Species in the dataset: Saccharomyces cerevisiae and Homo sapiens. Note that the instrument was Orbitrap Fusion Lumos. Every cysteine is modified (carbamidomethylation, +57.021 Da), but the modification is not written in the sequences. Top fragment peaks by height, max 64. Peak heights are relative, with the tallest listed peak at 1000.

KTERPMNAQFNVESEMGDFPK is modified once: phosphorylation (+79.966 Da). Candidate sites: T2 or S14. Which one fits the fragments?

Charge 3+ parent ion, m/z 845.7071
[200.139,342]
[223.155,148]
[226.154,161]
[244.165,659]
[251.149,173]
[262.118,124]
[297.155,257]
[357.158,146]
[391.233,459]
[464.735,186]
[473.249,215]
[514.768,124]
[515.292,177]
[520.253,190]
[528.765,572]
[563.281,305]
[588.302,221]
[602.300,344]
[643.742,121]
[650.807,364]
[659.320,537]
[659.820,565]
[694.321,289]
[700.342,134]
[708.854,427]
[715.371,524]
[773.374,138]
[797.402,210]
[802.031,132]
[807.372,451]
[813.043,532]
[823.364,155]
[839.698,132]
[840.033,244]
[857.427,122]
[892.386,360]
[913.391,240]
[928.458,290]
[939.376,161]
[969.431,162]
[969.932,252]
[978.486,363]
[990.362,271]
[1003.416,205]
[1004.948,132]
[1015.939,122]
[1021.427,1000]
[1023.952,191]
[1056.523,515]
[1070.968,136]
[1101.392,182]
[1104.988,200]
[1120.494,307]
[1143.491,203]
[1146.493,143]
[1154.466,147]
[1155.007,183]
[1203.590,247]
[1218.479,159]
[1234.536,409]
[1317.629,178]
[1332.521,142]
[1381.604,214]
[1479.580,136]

The position is S14, as in KTERPMNAQFNVES(ph)EMGDFPK. What is seen for b_9^2 at 528.765, b_11^2 at 659.320 and b_9 at 1056.523 fits S14 and does not fit T2.

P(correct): 0.99
Explained peaks: y_2-H2O 226.154; y_2 244.165; internal FN 262.118; y_3 391.233; b_8^2 464.735; b_4 515.292; b_9-NH3^2 520.253; b_9^2 528.765; y_5 563.281; b_10^2 602.300; b_11-NH3^2 650.807; b_11^2 659.320; b_11^2+i 659.820; y_6 694.321; b_12-NH3^2 700.342; b_12^2 708.854; b_13^2 773.374; parent-H3PO4^3 813.043; y_7 823.364; parent-H2O^3 839.698; parent-NH3^3 840.033; b_7 857.427; y_8-H3PO4 892.386; y_16-H3PO4^2 913.391; b_8 928.458; y_8 990.362; y_9-H3PO4 1021.427; b_18-H3PO4^2 1023.952; b_9 1056.523; y_9-H2O 1101.392; y_10-H3PO4 1120.494; y_20-H3PO4^2 1155.007; b_10 1203.590; y_10 1218.479; y_11-H3PO4 1234.536; b_11 1317.629; y_11 1332.521; y_12-H3PO4 1381.604; y_12 1479.580